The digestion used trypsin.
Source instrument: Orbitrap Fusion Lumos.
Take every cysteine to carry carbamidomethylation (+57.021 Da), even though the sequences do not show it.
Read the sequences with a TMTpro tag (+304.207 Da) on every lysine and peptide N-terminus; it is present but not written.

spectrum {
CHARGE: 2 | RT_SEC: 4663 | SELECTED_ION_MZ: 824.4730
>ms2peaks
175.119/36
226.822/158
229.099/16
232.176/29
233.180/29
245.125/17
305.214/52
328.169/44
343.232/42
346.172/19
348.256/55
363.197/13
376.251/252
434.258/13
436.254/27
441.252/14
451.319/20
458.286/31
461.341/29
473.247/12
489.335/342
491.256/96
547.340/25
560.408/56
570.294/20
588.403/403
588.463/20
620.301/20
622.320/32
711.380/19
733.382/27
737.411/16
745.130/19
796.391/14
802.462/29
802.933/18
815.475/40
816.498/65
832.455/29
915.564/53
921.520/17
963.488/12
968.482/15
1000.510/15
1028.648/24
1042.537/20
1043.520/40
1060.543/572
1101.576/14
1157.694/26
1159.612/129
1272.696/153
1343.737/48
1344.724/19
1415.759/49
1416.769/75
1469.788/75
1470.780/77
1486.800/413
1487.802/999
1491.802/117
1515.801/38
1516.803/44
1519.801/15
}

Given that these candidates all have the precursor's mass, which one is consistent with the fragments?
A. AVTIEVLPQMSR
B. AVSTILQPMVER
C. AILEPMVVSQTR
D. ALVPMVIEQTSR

(D)
How many b and y ions match? 3 for A, 3 for B, 7 for C and 17 for D.

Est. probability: 99%
Labelled peaks: y1 175.119, y3 363.197, y4 491.256, y5 620.301, y6 733.382, y7 832.455, y8 963.488, y9 1060.543, y10 1159.612, y11 1272.696, b1 376.251, b2 489.335, b3 588.403, b5 816.498, b6 915.564, b7 1028.648, b8 1157.694, y2-NH3 245.125, y3-NH3 346.172, y4-H2O 473.247, y9-H2O 1042.537, y9-NH3 1043.520, a1 348.256, a2 461.341, a3 560.408, precursor-H2O²⁺ 815.475, int PM 229.099, int VPM 328.169, int LVPM 441.252, int PMVIE 570.294, cleaved tag 305.214